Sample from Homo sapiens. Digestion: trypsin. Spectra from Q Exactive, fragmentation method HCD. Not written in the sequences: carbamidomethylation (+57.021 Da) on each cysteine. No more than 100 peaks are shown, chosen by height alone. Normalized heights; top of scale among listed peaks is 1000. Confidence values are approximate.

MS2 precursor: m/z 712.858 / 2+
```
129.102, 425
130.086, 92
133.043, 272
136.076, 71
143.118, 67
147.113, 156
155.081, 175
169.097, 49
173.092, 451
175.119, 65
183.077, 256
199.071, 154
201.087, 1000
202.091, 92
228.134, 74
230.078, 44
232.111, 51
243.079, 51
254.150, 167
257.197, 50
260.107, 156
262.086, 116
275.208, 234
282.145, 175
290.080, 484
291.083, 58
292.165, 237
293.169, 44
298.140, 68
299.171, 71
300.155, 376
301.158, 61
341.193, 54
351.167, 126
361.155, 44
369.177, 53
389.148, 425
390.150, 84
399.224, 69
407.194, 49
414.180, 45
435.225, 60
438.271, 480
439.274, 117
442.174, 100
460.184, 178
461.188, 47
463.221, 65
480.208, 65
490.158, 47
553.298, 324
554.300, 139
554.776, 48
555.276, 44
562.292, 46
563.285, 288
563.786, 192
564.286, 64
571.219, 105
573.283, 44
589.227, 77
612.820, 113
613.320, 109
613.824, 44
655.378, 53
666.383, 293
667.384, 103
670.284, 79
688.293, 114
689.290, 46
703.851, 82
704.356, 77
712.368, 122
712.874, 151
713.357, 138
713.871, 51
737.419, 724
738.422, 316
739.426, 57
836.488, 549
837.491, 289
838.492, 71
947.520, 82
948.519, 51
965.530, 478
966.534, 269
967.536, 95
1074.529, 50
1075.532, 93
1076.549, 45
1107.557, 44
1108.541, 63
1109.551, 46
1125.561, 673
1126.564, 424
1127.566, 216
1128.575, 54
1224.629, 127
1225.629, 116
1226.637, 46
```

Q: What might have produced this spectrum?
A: EAVCEVALDYKK [0.99]

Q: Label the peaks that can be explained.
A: 129.102 y1-H2O; 130.086 y1-NH3; 133.043 immonium C(cam); 136.076 immonium Y; 147.113 y1; 173.092 a2; 183.077 b2-H2O; 201.087 b2; 202.091 b2+i; 232.111 int. VC-CO; 257.197 y2-H2O; 260.107 int. VC; 262.086 int. CE-CO; 275.208 y2; 282.145 b3-H2O; 290.080 int. CE; 291.083 int. CE+i; 292.165 int. YK; 293.169 int. YK+i; 300.155 b3; 301.158 b3+i; 389.148 int. VCE; 390.150 int. VCE+i; 399.224 int. VALD; 407.194 int. DYK; 438.271 y3; 439.274 y3+i; 442.174 b4-H2O; 460.184 b4; 461.188 b4+i; 463.221 int. ALDY; 553.298 y4; 554.300 y4+i; 554.776 y9-NH3²⁺; 555.276 y9-NH3²⁺+i; 563.285 y9²⁺; 563.786 y9²⁺+i; 564.286 y9²⁺+2i; 571.219 b5-H2O; 589.227 b5; 612.820 y10²⁺; 613.320 y10²⁺+i; 613.824 y10²⁺+2i; 666.383 y5; 667.384 y5+i; 670.284 b6-H2O; 688.293 b6; 689.290 b6+i; 703.851 parent-H2O²⁺; 704.356 parent-H2O²⁺+i; 737.419 y6; 738.422 y6+i; 739.426 y6+2i; 836.488 y7; 837.491 y7+i; 838.492 y7+2i; 947.520 y8-H2O; 948.519 y8-H2O+i; 965.530 y8; 966.534 y8+i; 967.536 y8+2i; 1107.557 y9-H2O; 1108.541 y9-NH3; 1109.551 y9-NH3+i; 1125.561 y9; 1126.564 y9+i; 1127.566 y9+2i; 1128.575 y9+3i; 1224.629 y10; 1225.629 y10+i; 1226.637 y10+2i